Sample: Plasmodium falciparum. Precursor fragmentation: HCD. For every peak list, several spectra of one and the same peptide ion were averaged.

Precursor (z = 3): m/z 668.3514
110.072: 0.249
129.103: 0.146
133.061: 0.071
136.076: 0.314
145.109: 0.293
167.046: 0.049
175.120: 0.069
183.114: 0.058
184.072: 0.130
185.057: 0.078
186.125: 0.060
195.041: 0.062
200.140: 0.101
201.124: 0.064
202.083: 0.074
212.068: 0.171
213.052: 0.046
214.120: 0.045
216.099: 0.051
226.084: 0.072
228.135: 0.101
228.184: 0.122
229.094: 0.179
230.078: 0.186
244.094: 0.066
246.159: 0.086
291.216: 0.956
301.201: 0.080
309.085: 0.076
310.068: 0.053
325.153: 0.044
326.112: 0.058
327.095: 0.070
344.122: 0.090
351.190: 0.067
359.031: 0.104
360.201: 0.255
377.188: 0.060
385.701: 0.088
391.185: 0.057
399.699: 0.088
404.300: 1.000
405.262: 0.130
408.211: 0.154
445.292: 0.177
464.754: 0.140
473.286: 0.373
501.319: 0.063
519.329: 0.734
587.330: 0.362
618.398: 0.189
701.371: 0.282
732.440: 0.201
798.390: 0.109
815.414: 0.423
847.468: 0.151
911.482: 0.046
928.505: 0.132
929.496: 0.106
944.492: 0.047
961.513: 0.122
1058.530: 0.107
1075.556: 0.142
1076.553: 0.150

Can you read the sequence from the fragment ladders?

The precursor is at m/z 668.3514, its charge is 3+, and its neutral mass is 2002.032 Da.

y series, read from the C-terminus, starting from water plus a proton (19.018):
y1 291.216: +272.198 = K(+144.10)
y2 404.300: +113.084 = L/I
y3 519.329: +115.029 = D
y4 618.398: +99.069 = V
y5 732.440: +114.042 = N
y6 847.468: +115.028 = D
y7 961.513: +114.045 = N
y8 1075.556: +114.043 = N
Delta (MH+ - last y): 927.48 = a gap, left open

b fragments, read from the N-terminus, starting with one proton (1.007):
b1 246.159: +245.152 = T with the terminal +144.10
b2 360.201: +114.042 = N
b3 473.286: +113.085 = L/I
b4 587.330: +114.044 = N
b5 701.371: +114.041 = N
b6 815.414: +114.043 = N
b7 928.505: +113.091 = L/I

Peptide match (+144.10)-TNLNNNLNNDNVDLK(+144.10); calc. mass 2002.032 Da. These steps cannot tell L from I.

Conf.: high
Identified fragments:
  404.300 y2
  291.216 y1
  519.329 y3
  815.414 b6
  473.286 b3
  587.330 b4
  145.109 whole tag
  701.371 b5
  360.201 b2
  732.440 y5
  618.398 y4
  230.078 int(ND)
  229.094 int(NN)
  445.292 a3
  847.468 y6
  1076.553 y8 isotope
  1075.556 y8
  928.505 b7
  961.513 y7
  798.390 b6-NH3
  1058.530 y8-NH3
  929.496 b7 isotope
  228.135 int(NL)
  200.140 int(NL-CO)
  344.122 int(NND)
  246.159 b1
  202.083 int(ND-CO)
  501.319 y3-H2O
  186.125 int(NV-CO)
  944.492 y7-NH3
  911.482 b7-NH3
  214.120 int(NV)